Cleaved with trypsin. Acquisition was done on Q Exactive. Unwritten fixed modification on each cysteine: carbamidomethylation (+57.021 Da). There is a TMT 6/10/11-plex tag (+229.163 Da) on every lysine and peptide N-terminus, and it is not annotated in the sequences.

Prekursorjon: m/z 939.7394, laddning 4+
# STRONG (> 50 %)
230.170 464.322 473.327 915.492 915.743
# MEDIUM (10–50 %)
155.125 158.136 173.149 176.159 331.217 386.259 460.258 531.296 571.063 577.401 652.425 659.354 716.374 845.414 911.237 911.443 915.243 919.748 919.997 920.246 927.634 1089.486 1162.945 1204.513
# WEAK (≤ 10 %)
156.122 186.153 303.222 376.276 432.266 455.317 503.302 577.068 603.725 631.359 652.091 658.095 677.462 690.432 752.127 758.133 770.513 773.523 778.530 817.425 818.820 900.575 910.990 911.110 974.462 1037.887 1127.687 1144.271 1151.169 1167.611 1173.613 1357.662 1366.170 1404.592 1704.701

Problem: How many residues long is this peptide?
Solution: It contains 23 residues.

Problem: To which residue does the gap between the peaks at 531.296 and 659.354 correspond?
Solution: Peak-to-peak difference 128.058; matches glutamine (Q), residue mass 128.059.

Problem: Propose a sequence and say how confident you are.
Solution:
1) TEAQGEEDDAEGQDQDKKS[Phospho]PKPK (99%)

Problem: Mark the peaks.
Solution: 230.170 -> tag ion, 303.222 -> a1, 331.217 -> b1, 376.276 -> y1, 432.266 -> a2, 455.317 -> y2-H2O, 460.258 -> b2, 464.322 -> y4++, 473.327 -> y2, 503.302 -> a3, 531.296 -> b3, 603.725 -> y7+++, 631.359 -> a4, 659.354 -> b4, 677.462 -> y6-H3PO4++, 716.374 -> b5, 817.425 -> a6, 845.414 -> b6, 915.243 -> p-H3PO4++++, 915.492 -> p-H3PO4++++ isotope, 915.743 -> p-H3PO4++++ 2nd isotope, 927.634 -> y4, 974.462 -> b7, 1089.486 -> b8, 1127.687 -> y12-H3PO4++, 1204.513 -> b9, 1366.170 -> b19-H3PO4++, 1404.592 -> b11, 1704.701 -> b14

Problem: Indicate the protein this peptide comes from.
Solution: Isoform 2 of AP-3 complex subunit delta-1 (AP3D1, O14617-2), residues 810 to 832 (shared; other genes: 1).

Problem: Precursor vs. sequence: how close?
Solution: Calc. m/z 939.7392, error +0.2 ppm.

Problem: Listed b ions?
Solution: b1, b2, b3, b4, b5, b6, b7, b8, b9, b11 and b14.